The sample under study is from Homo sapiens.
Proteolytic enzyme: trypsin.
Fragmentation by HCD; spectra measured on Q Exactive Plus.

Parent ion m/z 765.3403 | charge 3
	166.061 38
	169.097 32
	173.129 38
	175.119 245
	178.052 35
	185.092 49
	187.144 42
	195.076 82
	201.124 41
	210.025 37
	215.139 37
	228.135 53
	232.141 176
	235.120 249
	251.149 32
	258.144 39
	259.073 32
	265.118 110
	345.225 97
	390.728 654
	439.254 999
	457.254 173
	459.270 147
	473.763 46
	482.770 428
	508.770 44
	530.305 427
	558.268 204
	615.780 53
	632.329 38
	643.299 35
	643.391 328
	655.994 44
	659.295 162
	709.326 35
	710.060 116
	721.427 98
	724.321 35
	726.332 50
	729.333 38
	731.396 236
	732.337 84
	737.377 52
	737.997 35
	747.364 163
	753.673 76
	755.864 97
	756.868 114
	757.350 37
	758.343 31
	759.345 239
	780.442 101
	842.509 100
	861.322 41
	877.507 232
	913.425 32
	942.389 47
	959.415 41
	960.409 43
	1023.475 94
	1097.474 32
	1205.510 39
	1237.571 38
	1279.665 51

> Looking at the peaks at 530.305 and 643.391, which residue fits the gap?
Gap: 113.086 | Match: leucine or isoleucine (L/I) | Residue mass: 113.084

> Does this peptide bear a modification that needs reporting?
Yes, the peptide carries oxidation on M2 and trioxidation on C11.

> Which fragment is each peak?
439.254  y8++
390.728  y7++
482.770  y9++
530.305  y5
643.391  y6
235.120  internal PH
175.119  y1
877.507  y8
558.268  y10++
232.141  y2
659.295  y12++
459.270  y4
780.442  y7
345.225  y3
228.135  internal NI
615.780  y11++
185.092  internal SP
473.763  y9-H2O++
960.409  b8-NH3
201.124  internal TV
959.415  b8-H2O
861.322  b7-NH3
258.144  internal EK
173.129  internal TV-CO
913.425  b8-CH4SO
251.149  internal HI
259.073  b2-NH3

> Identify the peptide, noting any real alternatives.
QM(ox)EKDETVSDC(triox)SPHIANIGR (90%)

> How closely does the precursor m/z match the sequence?
Error in ppm: +1.7 (calculated m/z 765.3390).

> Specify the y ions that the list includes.
y1, y2, y3, y4, y5, y6, y7, y8, y9, y10, y11 and y12.

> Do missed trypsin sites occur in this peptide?
Yes; the enzyme missed 1, after K4.